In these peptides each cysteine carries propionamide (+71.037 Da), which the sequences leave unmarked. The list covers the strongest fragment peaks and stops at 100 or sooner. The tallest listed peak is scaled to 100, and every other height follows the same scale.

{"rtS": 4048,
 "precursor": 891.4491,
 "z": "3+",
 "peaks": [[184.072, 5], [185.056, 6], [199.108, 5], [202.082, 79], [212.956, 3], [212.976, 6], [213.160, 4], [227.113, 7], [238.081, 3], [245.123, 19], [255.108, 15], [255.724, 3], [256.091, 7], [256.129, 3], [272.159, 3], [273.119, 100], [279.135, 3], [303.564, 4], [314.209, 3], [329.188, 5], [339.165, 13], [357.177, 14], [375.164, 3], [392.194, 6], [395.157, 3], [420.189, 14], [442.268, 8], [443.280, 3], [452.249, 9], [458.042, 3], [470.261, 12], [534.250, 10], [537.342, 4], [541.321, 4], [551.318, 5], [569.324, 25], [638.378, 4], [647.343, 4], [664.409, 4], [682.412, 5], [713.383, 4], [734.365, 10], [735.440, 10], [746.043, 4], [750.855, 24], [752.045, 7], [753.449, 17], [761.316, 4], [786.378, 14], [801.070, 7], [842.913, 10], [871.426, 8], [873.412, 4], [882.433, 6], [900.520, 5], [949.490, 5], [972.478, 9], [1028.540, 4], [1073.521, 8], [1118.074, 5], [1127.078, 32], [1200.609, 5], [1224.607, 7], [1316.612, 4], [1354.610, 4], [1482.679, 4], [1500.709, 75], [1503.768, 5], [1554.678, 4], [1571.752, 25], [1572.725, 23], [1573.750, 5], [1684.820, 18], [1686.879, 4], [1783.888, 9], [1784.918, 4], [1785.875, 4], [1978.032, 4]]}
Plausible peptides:
#1 NSAFPTGTIVLAPSGWTTHSISNGEK [confident, 99%]
Modifications: none
Molecular formula: C118H182N32O39
Error: +0.5 ppm
Bonds covered: 14 of 25
Measured neutral mass: 2671.325 Da
Stretches of unproven order: N1-S2, P5-I9, P13-S14, G15-W16, S22-K26
Assignments: y5 = 534.250, y6 = 647.343, y7 = 734.365, y8 = 871.426, y9 = 972.478, y10 = 1073.521, y12 = 1316.612, y14 = 1500.709, y14++ = 750.855, y15 = 1571.752, y15++ = 786.378, y16 = 1684.820, y16++ = 842.913, y17 = 1783.888, y22++ = 1127.078, y23++ = 1200.609, b2 = 202.082, b3 = 273.119, b4 = 420.189, y14-H2O = 1482.679, y22-H2O++ = 1118.074, b2-H2O = 184.072, b2-NH3 = 185.056, b3-H2O = 255.108, b3-NH3 = 256.091, a3 = 245.123, a4 = 392.194, internal PT = 199.108, internal IV = 213.160, internal PTG = 256.129, internal GTI = 272.159, internal TIV = 314.209, internal PTGT = 357.177, internal PTGTI = 470.261, internal PTGTIV = 569.324

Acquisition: The biological source of the sample is Bos taurus. Experimental condition: strain: German Holstein; material: kidney cortex and medulla; medium: total mixed ration, 15% crude protein. The digest was prepared with trypsin. Measured on Q Exactive HF.